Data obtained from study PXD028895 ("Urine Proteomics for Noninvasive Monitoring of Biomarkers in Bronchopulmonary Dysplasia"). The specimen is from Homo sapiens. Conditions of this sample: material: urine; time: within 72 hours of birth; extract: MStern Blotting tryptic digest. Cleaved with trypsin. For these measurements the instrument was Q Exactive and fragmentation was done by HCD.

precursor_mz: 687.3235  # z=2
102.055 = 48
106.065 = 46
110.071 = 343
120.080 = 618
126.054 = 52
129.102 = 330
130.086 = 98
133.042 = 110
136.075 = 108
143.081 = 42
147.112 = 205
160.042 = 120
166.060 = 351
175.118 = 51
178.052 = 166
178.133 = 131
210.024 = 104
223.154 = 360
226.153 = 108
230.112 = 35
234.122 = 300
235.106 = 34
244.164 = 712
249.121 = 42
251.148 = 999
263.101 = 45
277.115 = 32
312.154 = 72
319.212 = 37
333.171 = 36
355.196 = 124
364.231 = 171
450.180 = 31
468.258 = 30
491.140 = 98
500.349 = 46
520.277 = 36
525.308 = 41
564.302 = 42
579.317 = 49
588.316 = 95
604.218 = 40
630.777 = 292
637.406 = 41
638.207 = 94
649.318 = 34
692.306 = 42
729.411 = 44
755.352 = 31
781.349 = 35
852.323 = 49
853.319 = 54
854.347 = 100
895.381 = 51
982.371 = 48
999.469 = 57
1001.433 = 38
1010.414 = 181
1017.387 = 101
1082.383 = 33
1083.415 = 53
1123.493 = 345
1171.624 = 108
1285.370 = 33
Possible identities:
1. LHIDDMEFEPK, probability 99%
Chemical formula: C61H92N14O20S
Calculated monoisotopic mass: 1372.6333 Da
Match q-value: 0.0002
Taxon: Homo sapiens
Order taken from the database: D5-M6
Fragment ions: 251.15 -> b2, 244.16 -> y2, 120.08 -> immonium F, 223.15 -> a2, 1123.49 -> y9, 110.07 -> immonium H, 129.10 -> y1-H2O, 630.78 -> y10²⁺, 147.11 -> y1, 1010.41 -> y8, 364.23 -> b3, 355.20 -> y3-H2O, 226.15 -> y2-H2O, 491.14 -> internal DDME, 130.09 -> y1-NH3, 895.38 -> y7, 102.06 -> immonium E, 249.12 -> internal EF-CO, 1001.43 -> b8, 520.28 -> y4, 649.32 -> y5, 277.12 -> internal EF